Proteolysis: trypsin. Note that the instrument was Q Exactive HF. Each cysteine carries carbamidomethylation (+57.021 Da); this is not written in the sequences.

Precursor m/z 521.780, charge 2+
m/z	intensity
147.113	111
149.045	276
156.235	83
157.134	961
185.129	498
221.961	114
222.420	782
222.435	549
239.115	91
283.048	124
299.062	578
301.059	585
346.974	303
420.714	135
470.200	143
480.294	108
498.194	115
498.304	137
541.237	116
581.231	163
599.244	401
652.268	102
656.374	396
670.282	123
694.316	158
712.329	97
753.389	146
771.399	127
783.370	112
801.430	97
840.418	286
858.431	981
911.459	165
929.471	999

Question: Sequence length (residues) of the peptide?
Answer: Number of residues: 10.

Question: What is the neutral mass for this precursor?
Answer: Taking the proton mass 1.00728 off the m/z and then multiplying by 2 gives 1041.545 Da.

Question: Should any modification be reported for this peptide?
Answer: Nope.

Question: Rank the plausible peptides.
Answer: IASDSAHTIK
Probability: 0.99
Lower-ranked matches: none found

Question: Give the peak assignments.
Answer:
147.113,y1
498.304,y4
656.374,y6
771.399,y7
858.431,y8
929.471,y9
185.129,b2
783.370,b8
480.294,y4-H2O
753.389,y7-H2O
840.418,y8-H2O
420.714,y8-H2O++
911.459,y9-H2O
157.134,a2
239.115,int(HT)

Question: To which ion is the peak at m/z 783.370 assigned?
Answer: The peak at m/z 783.370 belongs to b8, i.e. the first 8 residues (IASDSAHT), charge 1+.

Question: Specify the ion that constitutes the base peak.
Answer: Ion: y9. m/z: 929.471. Corresponds to the last 9 residues (ASDSAHTIK), charge 1+.

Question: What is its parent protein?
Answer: alanine--glyoxylate transaminase (KK1_023265, A0A151T1I8), residues 130 to 139.

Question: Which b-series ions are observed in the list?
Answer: b2 and b8.